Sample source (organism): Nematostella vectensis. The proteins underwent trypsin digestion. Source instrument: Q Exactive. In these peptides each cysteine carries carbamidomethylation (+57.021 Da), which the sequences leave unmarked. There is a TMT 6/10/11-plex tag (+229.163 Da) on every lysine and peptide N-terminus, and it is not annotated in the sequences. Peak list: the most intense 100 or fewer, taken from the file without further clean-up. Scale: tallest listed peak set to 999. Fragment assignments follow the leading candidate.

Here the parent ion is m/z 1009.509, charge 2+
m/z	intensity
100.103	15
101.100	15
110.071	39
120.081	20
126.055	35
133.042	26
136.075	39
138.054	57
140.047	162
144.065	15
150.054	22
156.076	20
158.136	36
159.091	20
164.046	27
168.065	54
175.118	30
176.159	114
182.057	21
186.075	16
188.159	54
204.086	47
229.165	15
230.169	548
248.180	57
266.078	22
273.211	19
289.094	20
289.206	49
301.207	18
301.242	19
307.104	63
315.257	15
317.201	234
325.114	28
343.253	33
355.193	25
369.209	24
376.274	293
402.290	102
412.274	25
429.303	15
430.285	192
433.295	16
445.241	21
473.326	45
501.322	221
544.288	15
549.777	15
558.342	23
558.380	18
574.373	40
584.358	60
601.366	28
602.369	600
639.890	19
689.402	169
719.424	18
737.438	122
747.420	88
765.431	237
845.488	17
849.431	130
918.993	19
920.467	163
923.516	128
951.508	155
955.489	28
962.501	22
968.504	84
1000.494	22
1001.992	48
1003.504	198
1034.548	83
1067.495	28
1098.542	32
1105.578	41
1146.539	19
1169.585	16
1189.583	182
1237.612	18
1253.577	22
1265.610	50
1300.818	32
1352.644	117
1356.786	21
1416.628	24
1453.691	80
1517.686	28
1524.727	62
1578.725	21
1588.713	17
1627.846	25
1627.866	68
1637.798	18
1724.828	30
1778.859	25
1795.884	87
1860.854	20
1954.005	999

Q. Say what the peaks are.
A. 602.369 b4+; 230.169 cleaved tag; 376.274 y1+; 765.431 b5+; 317.201 b1+; 501.322 b3+; 1003.504 y7-CH4SO+; 430.285 b2+; 1189.583 y8-CH4SO+; 689.402 y4+; 920.467 y6+; 951.508 b6+; 849.431 y5+; 923.516 a6+; 737.438 a5+; 1352.644 y9-CH4SO+; 402.290 a2+; 747.420 b5-H2O+; 1034.548 b7-CH4SO+; 1453.691 y10-CH4SO+; 1524.727 y11-CH4SO+; 584.358 b4-H2O+; 1265.610 b9-CH4SO+; 289.206 a1+; 473.326 a3+; 1105.578 b8-CH4SO+; 574.373 a4+; 136.075 imm(Y); 1098.542 b7+; 1067.495 y7+; 1517.686 y10+; 133.042 imm(C(cam)); 412.274 b2-H2O+; 1416.628 b10+; 1253.577 y8+; 1000.494 precursor-H2O++; 159.091 imm(W); 1588.713 y11+; 1169.585 b8+

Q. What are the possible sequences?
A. SIATYWM[Oxidation]ACSPEK (99%)

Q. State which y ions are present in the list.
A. y1, y4, y5, y6, y7, y8, y10 and y11.

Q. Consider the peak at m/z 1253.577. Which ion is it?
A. m/z 1253.577 corresponds to y8+, i.e. the last 8 residues (WMACSPEK), charge 1+.

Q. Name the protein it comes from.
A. Peptidase metallopeptidase domain-containing protein (NEMVEDRAFT_v1g32224, A7RJ23), residues 494 to 506.

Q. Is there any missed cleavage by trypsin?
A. Zero missed sites.